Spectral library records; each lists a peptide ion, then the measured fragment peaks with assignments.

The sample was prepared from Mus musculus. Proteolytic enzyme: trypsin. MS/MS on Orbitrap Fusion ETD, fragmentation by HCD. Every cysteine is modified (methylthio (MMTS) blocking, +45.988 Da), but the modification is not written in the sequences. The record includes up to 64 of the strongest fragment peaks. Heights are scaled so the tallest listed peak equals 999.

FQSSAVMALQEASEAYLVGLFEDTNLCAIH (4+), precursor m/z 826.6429
[120.080,999] imm(F)
[136.075,528] imm(Y)
[143.117,85]
[156.076,458] y1
[165.102,130]
[173.128,96]
[173.565,154]
[173.583,656]
[175.118,95]
[185.129,117] internal-AL
[201.123,83]
[213.160,111] internal-LV
[229.119,106]
[242.150,126] internal-LQ
[249.125,100] internal-FE-CO
[258.109,122] internal-QE
[258.143,94] internal-SAV
[259.109,117] b2-NH3
[269.161,135] y2
[270.109,102] internal-EAS-H2O
[276.134,251] b2
[277.119,117] internal-FE
[288.118,131] internal-EAS
[340.199,163] y3
[345.176,99] internal-SSAV
[348.190,87]
[411.697,178]
[447.215,91]
[468.240,106]
[489.196,405] y4
[521.240,87] b5
[529.251,107]
[547.260,179]
[588.267,91]
[602.284,200] y5
[603.280,106] b6-NH3
[620.306,411] b6
[663.321,101]
[675.309,123]
[713.345,95]
[716.325,151] y6
[720.345,111]
[751.351,286] b7
[752.341,120]
[777.367,115]
[788.366,87]
[804.377,127] b8-H2O
[809.414,91]
[817.370,265] y7
[822.387,345] b8
[900.436,96]
[916.430,93]
[932.404,342] y8
[935.451,95] b9
[936.458,141]
[1061.445,377] y9
[1063.468,125]
[1191.501,123] y10-NH3
[1192.562,133] b11
[1208.510,573] y10
[1210.498,139]
[1378.618,465] y12
[1477.673,133] y13
[1591.779,116]
Match confidence: 0.99

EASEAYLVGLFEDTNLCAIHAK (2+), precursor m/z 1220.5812
[120.080,46] imm(F)
[136.075,70] imm(Y)
[173.571,83]
[201.086,66] b2
[209.102,79] internal-HA
[217.081,70] internal-SE
[226.117,50]
[235.107,53] internal-AY
[270.107,96] b3-H2O
[277.154,46] internal-YL
[288.118,216] b3
[348.190,61] internal-AYL
[355.208,242] y3
[359.156,67] internal-ASEA
[364.149,112] internal-EAY
[381.140,68]
[399.150,104] b4-H2O
[433.171,62]
[451.182,57] internal-SEAY
[452.178,68]
[468.292,97] y4
[470.187,211] b5-H2O
[477.233,61] internal-EAYL
[488.199,169] b5
[522.218,64]
[539.329,96] y5
[546.253,75]
[556.260,81]
[562.216,56]
[564.264,68]
[606.244,78]
[623.268,70] a6
[633.251,233] b6-H2O
[635.303,66]
[645.312,48]
[651.261,217] b6
[675.301,61]
[688.327,135] y6
[719.325,71]
[736.351,58] a7
[746.337,149] b7-H2O
[764.346,197] b7
[801.410,58] y7
[839.405,63]
[845.404,71] b8-H2O
[863.415,64] b8
[915.452,63] y8
[920.441,79] b9
[1016.502,217] y9
[1131.528,162] y10
[1223.563,48]
[1242.584,48]
[1260.573,256] y11
[1360.605,91]
[1407.643,478] y12
[1411.744,59]
[1431.648,87]
[1520.726,148] y13
[1559.741,59] y14-H2O
[1560.732,73] y14-NH3
[1577.747,999] y14
[1676.817,397] y15
[1789.899,170] y16
[1952.964,55] y17
Match confidence: 0.99

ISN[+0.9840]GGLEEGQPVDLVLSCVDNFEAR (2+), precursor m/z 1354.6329
[126.055,80]
[138.055,140]
[173.565,309]
[173.585,999]
[175.119,141] y1
[186.077,66]
[204.086,132]
[226.120,64] internal-QP
[228.000,59]
[242.153,71]
[243.134,108] internal-LE
[246.156,150] y2
[300.155,63] internal-GLE
[315.131,93] internal-EGQ
[343.163,80] internal-N[+0.9840]GGL
[375.201,70] y3
[384.189,63]
[402.201,97] a5
[412.182,110] b5-H2O
[425.242,75] internal-PVDL
[430.189,87] b5
[472.205,71]
[498.251,71]
[522.267,86] y4
[539.268,73]
[542.227,69]
[557.271,88]
[559.243,96]
[609.294,95]
[634.316,90]
[636.312,392] y5
[654.309,80] b7-H2O
[671.297,76]
[672.325,130] b7
[688.283,82]
[701.322,71]
[751.341,158] y6
[762.327,90]
[801.368,92] b8
[841.374,78] b9-NH3
[850.406,134] y7
[858.384,134] b9
[873.360,109]
[875.410,154]
[968.430,136] b10-H2O
[986.446,200] b10
[999.409,296] y8
[1086.439,479] y9
[1088.464,111]
[1091.529,78]
[1199.521,571] y10
[1261.604,83]
[1298.595,254] y11
[1299.582,166]
[1337.641,85]
[1340.692,134]
[1411.662,176] y12
[1412.691,171]
[1526.704,217] y13
[1705.807,93] y15-NH3
[1722.820,768] y15
[1723.825,919] y15 M+1
[1907.949,81]
[1908.917,113]
Match confidence: 0.90

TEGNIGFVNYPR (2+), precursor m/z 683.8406
[120.080,97] imm(F)
[129.102,174]
[130.086,68]
[136.076,70] imm(Y)
[147.112,169]
[169.133,41]
[173.126,41]
[173.578,276]
[175.119,125] y1
[177.102,43]
[183.149,481]
[187.144,102]
[199.180,49]
[200.139,60]
[203.103,91] a2
[211.144,229]
[215.139,97]
[226.155,130]
[227.177,70]
[231.098,85] b2
[243.134,59]
[244.093,44]
[244.166,999]
[272.172,85] y2
[294.184,45]
[310.213,238]
[324.145,87]
[328.224,250]
[340.188,101]
[357.252,63]
[402.163,61] b4
[413.314,46]
[414.274,92]
[423.298,190]
[437.228,98]
[454.231,84]
[498.215,43] b5-NH3
[510.261,45]
[567.312,64]
[571.362,41]
[599.359,71]
[640.379,61]
[648.352,93] y5
[666.368,91]
[667.383,62]
[672.361,45]
[675.850,51]
[801.397,146]
[852.442,482] y7
[854.475,61]
[914.481,102]
[915.464,56]
[919.504,46]
[965.527,93] y8
[966.486,45]
[1011.482,64]
[1028.526,186]
[1125.527,43]
[1132.603,41]
[1136.590,150] y10
[1151.590,47]
[1157.580,240]
[1168.535,42]
[1270.664,123]
Match confidence: 0.99

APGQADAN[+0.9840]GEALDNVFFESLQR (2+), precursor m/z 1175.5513
[150.049,213]
[157.133,563]
[175.119,399] y1
[181.097,431]
[185.128,439]
[199.107,390]
[204.086,312]
[217.136,277]
[226.119,296] b3
[283.140,303] internal-PGQ
[284.197,214]
[294.182,633]
[297.156,232]
[312.193,580]
[354.178,407] b4
[397.283,201]
[416.260,264] y3
[425.220,378] b5
[425.279,220]
[469.206,313] internal-PGQAD
[487.300,510]
[503.294,382] y4
[538.306,316]
[540.243,261] b6
[556.318,229]
[632.339,246] y5
[699.453,371]
[726.313,220] b8
[779.405,546] y6
[892.479,387]
[926.474,576] y7
[972.548,359]
[973.550,443]
[1025.533,238] y8
[1062.510,205]
[1087.576,342]
[1088.580,425]
[1139.588,494] y9
[1140.036,220] y21 2+
[1140.554,376]
[1157.582,247]
[1251.642,238]
[1254.612,495] y10
[1266.587,276]
[1307.665,612]
[1308.667,999]
[1378.670,248]
[1379.695,389]
[1438.740,298] y12
[1492.749,206]
[1493.741,452]
[1494.745,488]
[1507.730,301]
[1607.760,232] y14-NH3
[1608.776,509]
[1609.782,581]
[1624.804,654] y14
[1678.807,354]
[1679.809,758]
[1680.816,945]
[1739.828,366] y15
[1792.905,494]
[1793.896,664]
[1810.879,262] y16
Match confidence: 0.99